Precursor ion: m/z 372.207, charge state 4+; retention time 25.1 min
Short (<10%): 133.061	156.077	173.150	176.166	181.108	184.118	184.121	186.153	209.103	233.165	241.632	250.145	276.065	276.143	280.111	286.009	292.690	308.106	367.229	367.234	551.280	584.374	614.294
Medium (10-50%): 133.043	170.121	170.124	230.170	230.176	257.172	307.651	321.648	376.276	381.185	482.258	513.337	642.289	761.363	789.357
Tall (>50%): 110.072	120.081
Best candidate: [+229.1629]-HN[+0.9840]C[+57.0215]FLAHK[+229.1629]
Confidence: 99%
Not ruled out: none
Modified residues: a TMT 6/10/11-plex tag on the N-terminus, deamidation on N2, carbamidomethylation on C3 and a TMT 6/10/11-plex tag on K8; Monoisotopic mass: 1484.7964 Da; Backbone bonds with an ion: 7 of 7; Neutral mass: 1484.799 Da; Residues the ladder does not order: none
Fragment ions: 110.07 [immonium H], 120.08 [immonium F], 133.04 [immonium C(cam)], 181.11 [int. AH-CO], 184.12 [b1^2+], 209.10 [int. AH], 230.17 [intact tag], 241.63 [b2^2+], 257.17 [y2^2+], 276.07 [int. N[+0.9840]C[+57.0215]], 280.11 [int. C[+57.0215]F-CO], 292.69 [y3^2+], 308.11 [int. C[+57.0215]F], 321.65 [b3^2+], 367.23 [b1], 376.28 [y1], 482.26 [b2], 513.34 [y2], 584.37 [y3], 614.29 [a3], 642.29 [b3], 761.36 [a4], 789.36 [b4]

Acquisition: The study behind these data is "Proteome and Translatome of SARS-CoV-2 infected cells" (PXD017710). Sampled organism(s): Homo sapiens. Conditions of this sample: run type: fraction series; material: cells; fraction: 5. Digestion: trypsin. The measurements used Q Exactive HF as the mass spectrometer and HCD for fragmentation.